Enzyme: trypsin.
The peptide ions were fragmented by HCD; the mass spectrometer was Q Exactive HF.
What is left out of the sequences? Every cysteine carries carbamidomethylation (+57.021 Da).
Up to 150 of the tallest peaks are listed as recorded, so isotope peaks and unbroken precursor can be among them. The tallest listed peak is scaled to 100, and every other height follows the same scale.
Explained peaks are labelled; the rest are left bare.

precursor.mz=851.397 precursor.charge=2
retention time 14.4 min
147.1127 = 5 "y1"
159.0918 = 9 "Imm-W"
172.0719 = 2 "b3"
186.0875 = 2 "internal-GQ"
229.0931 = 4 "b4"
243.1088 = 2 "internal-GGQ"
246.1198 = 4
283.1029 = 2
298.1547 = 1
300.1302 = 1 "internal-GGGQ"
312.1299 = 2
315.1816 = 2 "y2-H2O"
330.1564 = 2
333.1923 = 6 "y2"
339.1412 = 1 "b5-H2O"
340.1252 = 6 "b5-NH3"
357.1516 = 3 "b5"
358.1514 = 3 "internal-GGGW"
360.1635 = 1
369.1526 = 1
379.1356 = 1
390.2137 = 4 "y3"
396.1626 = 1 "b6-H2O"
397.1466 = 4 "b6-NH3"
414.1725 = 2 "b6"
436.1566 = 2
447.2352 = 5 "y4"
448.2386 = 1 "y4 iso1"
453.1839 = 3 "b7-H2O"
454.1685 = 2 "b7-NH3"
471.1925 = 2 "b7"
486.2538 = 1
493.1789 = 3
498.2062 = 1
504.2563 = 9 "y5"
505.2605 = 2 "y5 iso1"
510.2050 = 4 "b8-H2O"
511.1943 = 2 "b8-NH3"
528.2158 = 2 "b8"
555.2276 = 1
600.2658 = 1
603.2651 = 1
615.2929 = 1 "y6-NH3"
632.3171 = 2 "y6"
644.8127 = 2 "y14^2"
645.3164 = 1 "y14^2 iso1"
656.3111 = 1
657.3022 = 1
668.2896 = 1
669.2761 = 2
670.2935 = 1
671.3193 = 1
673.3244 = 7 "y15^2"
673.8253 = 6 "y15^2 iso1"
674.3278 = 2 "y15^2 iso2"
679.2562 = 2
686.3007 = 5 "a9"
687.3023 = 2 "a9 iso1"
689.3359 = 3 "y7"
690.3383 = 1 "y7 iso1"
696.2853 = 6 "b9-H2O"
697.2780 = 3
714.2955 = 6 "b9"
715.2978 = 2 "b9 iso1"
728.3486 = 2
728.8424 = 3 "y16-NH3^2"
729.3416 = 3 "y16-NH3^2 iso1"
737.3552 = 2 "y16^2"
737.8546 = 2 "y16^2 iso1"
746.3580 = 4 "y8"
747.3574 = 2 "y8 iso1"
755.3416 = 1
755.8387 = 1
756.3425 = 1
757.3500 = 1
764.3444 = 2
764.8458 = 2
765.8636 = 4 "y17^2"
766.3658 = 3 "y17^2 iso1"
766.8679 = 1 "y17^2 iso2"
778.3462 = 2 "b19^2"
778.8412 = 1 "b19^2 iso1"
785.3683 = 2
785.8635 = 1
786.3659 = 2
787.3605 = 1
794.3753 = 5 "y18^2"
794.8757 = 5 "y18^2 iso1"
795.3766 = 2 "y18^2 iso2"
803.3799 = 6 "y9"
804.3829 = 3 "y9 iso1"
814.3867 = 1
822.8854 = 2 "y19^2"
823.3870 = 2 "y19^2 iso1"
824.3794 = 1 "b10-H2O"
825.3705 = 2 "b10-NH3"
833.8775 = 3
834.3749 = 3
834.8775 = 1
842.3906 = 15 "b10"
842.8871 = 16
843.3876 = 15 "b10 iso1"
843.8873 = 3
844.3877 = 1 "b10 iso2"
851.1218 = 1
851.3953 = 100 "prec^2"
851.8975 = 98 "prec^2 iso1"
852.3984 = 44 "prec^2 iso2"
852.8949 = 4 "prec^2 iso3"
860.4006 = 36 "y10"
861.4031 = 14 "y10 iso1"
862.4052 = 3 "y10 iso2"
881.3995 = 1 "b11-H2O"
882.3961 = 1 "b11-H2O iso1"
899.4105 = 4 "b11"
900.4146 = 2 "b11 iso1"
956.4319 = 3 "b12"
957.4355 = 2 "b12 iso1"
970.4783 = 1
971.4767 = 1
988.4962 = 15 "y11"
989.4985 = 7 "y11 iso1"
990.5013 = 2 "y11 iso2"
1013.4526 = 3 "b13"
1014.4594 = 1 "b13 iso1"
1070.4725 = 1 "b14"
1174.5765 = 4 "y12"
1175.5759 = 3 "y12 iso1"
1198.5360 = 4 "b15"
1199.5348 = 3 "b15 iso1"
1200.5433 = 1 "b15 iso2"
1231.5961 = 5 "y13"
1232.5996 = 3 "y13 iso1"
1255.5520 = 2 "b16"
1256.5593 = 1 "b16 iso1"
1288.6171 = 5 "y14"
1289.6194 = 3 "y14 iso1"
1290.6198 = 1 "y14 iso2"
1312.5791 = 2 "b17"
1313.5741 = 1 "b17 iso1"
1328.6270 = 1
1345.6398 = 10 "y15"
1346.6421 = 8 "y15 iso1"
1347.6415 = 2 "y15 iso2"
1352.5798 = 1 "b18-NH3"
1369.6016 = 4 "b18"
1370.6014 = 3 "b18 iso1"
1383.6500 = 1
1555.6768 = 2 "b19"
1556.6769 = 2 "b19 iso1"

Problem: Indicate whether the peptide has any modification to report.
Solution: No, none.

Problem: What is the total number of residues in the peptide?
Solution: The peptide is 20 residues long.

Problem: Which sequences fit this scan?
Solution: GGGGQGGGWKGGGGQGGGWK
Conf.: almost certain

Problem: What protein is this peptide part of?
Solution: Glycine-rich protein family (MJE4.15, Q9FJS3), residues 176 to 195 (other genes whose proteins hold it: 3).

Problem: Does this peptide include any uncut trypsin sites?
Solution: Missed sites: 1, after K10.

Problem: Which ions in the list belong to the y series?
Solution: y1, y2, y3, y4, y5, y6, y7, y8, y9, y10, y11, y12, y13, y14, y15, y16, y17, y18 and y19.

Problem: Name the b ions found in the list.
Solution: b3, b4, b5, b6, b7, b8, b9, b10, b11, b12, b13, b14, b15, b16, b17, b18 and b19.